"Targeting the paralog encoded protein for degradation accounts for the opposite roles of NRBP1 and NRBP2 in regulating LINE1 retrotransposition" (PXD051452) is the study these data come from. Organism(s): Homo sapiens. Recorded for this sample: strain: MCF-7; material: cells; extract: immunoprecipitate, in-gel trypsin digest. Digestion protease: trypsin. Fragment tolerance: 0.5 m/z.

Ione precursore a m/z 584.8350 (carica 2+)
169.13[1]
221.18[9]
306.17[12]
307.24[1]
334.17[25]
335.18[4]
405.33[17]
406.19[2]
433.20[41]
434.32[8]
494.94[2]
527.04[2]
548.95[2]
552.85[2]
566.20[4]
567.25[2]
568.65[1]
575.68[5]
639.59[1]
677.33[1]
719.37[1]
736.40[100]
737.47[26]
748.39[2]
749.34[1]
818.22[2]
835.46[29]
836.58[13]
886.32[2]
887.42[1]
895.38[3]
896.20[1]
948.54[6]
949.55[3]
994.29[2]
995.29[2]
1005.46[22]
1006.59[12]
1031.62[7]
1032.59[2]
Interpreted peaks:
- 221.18: b2
- 306.17: a3
- 334.17: b3
- 405.33: a4
- 433.20: b4
- 434.32: b4 13C
- 575.68: p-H2O++
- 677.33: b6
- 736.40: y6
- 737.47: y6 13C
- 748.39: b7
- 749.34: b7 13C
- 835.46: y7
- 836.58: y7 13C
- 895.38: b8
- 896.20: b8 13C
- 948.54: y8
- 949.55: y8 13C
- 1005.46: y9
- 1006.59: y9 13C
Best match: (+26)-HGLVPFAFVR [0.80]